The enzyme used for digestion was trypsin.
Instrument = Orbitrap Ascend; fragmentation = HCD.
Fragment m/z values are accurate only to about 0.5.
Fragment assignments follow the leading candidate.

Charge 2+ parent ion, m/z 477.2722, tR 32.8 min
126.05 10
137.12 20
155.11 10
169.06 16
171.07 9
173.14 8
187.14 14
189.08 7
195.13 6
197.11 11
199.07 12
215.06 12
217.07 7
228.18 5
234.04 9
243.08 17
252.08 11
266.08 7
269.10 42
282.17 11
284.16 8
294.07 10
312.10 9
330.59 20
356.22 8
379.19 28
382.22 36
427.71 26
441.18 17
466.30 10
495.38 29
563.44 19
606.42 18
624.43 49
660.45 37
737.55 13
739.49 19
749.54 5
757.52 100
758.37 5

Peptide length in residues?
8 residues.

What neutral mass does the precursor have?
That works out to 952.530 Da: (m/z − 1.00728) × 2.

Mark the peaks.
155.11 y1, 269.10 y2, 382.22 y3, 495.38 y4, 624.43 y5, 737.55 y6, 217.07 b2, 137.12 y1-H2O, 252.08 y2-NH3, 606.42 y5-H2O, 199.07 b2-H2O, 312.10 b3-H2O, 441.18 b4-H2O, 189.08 a2

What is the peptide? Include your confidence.
ESIEIINK[+8.0142]
Estimated confidence: 0.99
Other contenders: none in contention